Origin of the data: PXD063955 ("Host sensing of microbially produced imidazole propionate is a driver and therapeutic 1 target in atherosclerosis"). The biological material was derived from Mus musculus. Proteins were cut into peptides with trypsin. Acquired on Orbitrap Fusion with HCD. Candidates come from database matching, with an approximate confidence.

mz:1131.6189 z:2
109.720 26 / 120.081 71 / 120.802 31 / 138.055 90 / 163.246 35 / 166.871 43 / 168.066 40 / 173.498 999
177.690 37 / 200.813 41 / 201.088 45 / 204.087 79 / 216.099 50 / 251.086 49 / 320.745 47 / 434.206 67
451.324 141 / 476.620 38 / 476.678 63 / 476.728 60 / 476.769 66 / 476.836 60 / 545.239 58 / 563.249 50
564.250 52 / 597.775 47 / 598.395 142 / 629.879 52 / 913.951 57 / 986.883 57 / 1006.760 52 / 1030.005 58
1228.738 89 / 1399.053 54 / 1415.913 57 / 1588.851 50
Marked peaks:
| m/z | ion |
|---|---|
| 451.324 | y1 +K[+304.2071] |
| 598.395 | y2 +F |
| 1228.738 | y8 |
| 216.099 | b2 +NT |
| 434.206 | b4 +FA |
| 563.249 | b5 +E |
| 545.239 | b5-H2O |
| 120.081 | immonium F |
Peptide call: NTFAEITGLSPGVTYLFK[+304.2071] - probable
Modified residues: a TMTpro tag on K18
Chemical formula: C100[13C]7H165N21[15N]2O30
Calculated monoisotopic mass: 2261.2268 Da
Backbone bonds with an ion: 6 of 17
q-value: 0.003
Source protein: Fibronectin (Fn1, P11276)
Protein positions: 958-975
Precursor neutral mass: 2261.223 Da
Residues whose order the peaks leave open: N1-T2, F3-A4, I6-S10, P11-L16